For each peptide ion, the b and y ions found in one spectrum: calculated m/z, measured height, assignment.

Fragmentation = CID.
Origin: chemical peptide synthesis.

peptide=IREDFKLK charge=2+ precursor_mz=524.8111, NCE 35
1) 260.197 270 y2
2) 270.192 80 b2
3) 331.169 20 b5^2
4) 388.292 60 y3
5) 390.219 20 y6^2
6) 395.216 80 b6^2
7) 399.235 40 b3
8) 451.758 580 b7^2
9) 468.269 130 y7^2
10) 514.262 1000 b4
11) 535.360 560 y4
12) 650.387 40 y5
13) 661.330 210 b5
14) 779.430 100 y6
15) 789.425 840 b6
16) 902.509 650 b7

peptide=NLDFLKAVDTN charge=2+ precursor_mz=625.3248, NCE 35
1) 228.134 120 b2
2) 234.108 30 y2
3) 343.161 60 b3
4) 349.135 290 y3
5) 448.204 40 y4
6) 451.261 30 b8^2
7) 454.248 20 y8^2
8) 490.230 70 b4
9) 508.774 20 b9^2
10) 511.761 30 y9^2
11) 519.241 110 y5
12) 559.298 130 b10^2
13) 568.303 60 y10^2
14) 603.314 390 b5
15) 647.336 160 y6
16) 731.409 130 b6
17) 760.420 210 y7
18) 802.446 50 b7
19) 901.514 1000 b8
20) 907.488 120 y8
21) 1016.541 110 b9
22) 1022.515 280 y9
23) 1117.589 110 b10

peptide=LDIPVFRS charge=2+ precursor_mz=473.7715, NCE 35
1) 229.118 80 b2
2) 262.151 20 y2
3) 303.174 90 y5^2
4) 342.202 310 b3
5) 359.716 270 y6^2
6) 409.219 40 y3
7) 417.229 40 y7^2
8) 421.250 120 b7^2
9) 439.255 20 b4
10) 508.288 30 y4
11) 538.324 20 b5
12) 605.341 1000 y5
13) 685.392 20 b6
14) 718.425 110 y6
15) 833.452 10 y7

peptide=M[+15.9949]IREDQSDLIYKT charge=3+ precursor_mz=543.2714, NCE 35
1) 248.160 93 y2
2) 261.127 23 b2
3) 262.658 47 y4^2
4) 319.200 47 y5^2
5) 331.152 70 b5^2
6) 376.713 93 y6^2
7) 395.182 465 b6^2
8) 411.224 488 y3
9) 417.228 70 b3
10) 420.229 140 y7^2
11) 438.698 233 b7^2
12) 484.258 1000 y8^2
13) 496.211 744 b8^2
14) 524.308 721 y4
15) 552.753 302 b9^2
16) 606.293 23 y10^2
17) 609.295 349 b10^2
18) 637.392 349 y5
19) 661.297 93 b5
20) 684.344 256 y11^2
21) 690.827 465 b11^2
22) 740.886 116 y12^2
23) 752.419 582 y6
24) 754.874 512 b12^2
25) 789.356 116 b6
26) 839.451 163 y7
27) 876.388 47 b7
28) 967.509 186 y8
29) 991.415 163 b8
30) 1104.499 93 b9
31) 1217.583 93 b10
32) 1380.646 47 b11

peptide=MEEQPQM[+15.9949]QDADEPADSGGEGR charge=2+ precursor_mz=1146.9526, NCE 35
1) 390.133 20 b3
2) 418.204 20 y4
3) 475.226 60 y5
4) 518.192 70 b4
5) 562.258 240 y6
6) 677.285 100 y7
7) 743.303 30 b6
8) 748.322 20 y8
9) 845.375 1000 y9
10) 888.360 760 y17^2
11) 890.338 60 b7
12) 952.390 120 y18^2
13) 974.417 350 y10
14) 1016.911 70 y19^2
15) 1018.397 90 b8
16) 1089.444 130 y11
17) 1133.424 70 b9
18) 1160.481 140 y12
19) 1204.461 60 b10
20) 1275.508 150 y13
21) 1319.488 190 b11
22) 1403.567 60 y14
23) 1448.530 330 b12
24) 1550.602 70 y15
25) 1616.620 50 b14
26) 1731.647 80 b15
27) 1775.714 260 y17
28) 1818.679 20 b16

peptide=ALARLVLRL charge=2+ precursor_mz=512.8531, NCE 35
1) 185.128 71 b2
2) 288.203 71 y2
3) 401.287 143 y3
4) 412.267 214 b4
5) 420.793 357 y7^2
6) 447.306 1000 b8^2
7) 477.335 214 y8^2
8) 500.355 214 y4
9) 613.440 214 y5
10) 624.419 214 b6
11) 737.503 286 b7

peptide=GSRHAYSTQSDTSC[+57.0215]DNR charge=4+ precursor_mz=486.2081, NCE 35
1) 282.613 40 y4^2
2) 289.162 60 y2
3) 326.129 50 y5^2
4) 330.158 20 b9^3
5) 336.664 20 b6^2
6) 376.653 40 y6^2
7) 397.511 20 b11^3
8) 404.189 70 y3
9) 430.704 20 b8^2
10) 431.194 170 b12^3
11) 438.221 20 b4
12) 460.204 60 b13^3
13) 477.683 1000 y8^2
14) 494.733 60 b9^2
15) 513.548 20 b14^3
16) 538.249 40 b10^2
17) 551.890 10 b15^3
18) 564.219 150 y4
19) 592.236 20 y10^2
20) 595.763 90 b11^2
21) 646.287 80 b12^2
22) 651.252 60 y5
23) 672.321 10 b6
24) 689.803 30 b13^2
25) 752.299 30 y6

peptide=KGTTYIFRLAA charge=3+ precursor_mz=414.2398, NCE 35
1) 161.092 10 y2
2) 274.176 20 y3
3) 276.145 30 b5^2
4) 289.176 170 y5^2
5) 332.687 220 b6^2
6) 345.719 200 y6^2
7) 388.219 50 b4
8) 406.221 230 b7^2
9) 427.250 10 y7^2
10) 430.277 70 y4
11) 484.272 70 b8^2
12) 540.814 180 b9^2
13) 551.282 520 b5
14) 556.809 20 y10^2
15) 576.332 1000 b10^2
16) 577.346 850 y5
17) 664.366 100 b6
18) 690.430 80 y6

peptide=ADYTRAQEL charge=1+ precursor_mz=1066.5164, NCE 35
1) 607.283 30 b5
2) 616.341 10 y5
3) 717.389 20 y6
4) 806.379 20 b7
5) 880.452 1000 y7
6) 935.422 130 b8

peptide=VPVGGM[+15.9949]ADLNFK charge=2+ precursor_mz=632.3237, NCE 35
1) 197.128 40 b2
2) 294.181 20 y2
3) 296.197 40 b3
4) 353.218 20 b4
5) 408.224 30 y3
6) 521.308 140 y4
7) 534.263 90 y10^2
8) 557.275 20 b6
9) 582.790 1000 y11^2
10) 707.372 40 y6
11) 743.339 120 b8
12) 854.408 20 y7
13) 856.423 30 b9
14) 911.429 60 y8
15) 968.451 320 y9
16) 970.466 50 b10
17) 1067.519 160 y10
18) 1117.535 40 b11
19) 1164.572 10 y11

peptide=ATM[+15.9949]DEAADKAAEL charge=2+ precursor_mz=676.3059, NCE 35
1) 261.145 60 y2
2) 332.182 20 y3
3) 435.154 30 b4
4) 475.200 10 b9^2
5) 510.719 40 b10^2
6) 516.746 20 y10^2
7) 531.314 70 y5
8) 546.237 160 b11^2
9) 564.197 70 b5
10) 590.264 90 y11^2
11) 610.759 1000 b12^2
12) 635.234 130 b6
13) 640.787 60 y12^2
14) 646.341 110 y6
15) 706.271 50 b7
16) 717.378 100 y7
17) 788.415 100 y8
18) 821.298 110 b8
19) 917.457 20 y9
20) 949.393 60 b9
21) 1020.430 150 b10
22) 1032.484 60 y10
23) 1091.467 500 b11
24) 1220.510 40 b12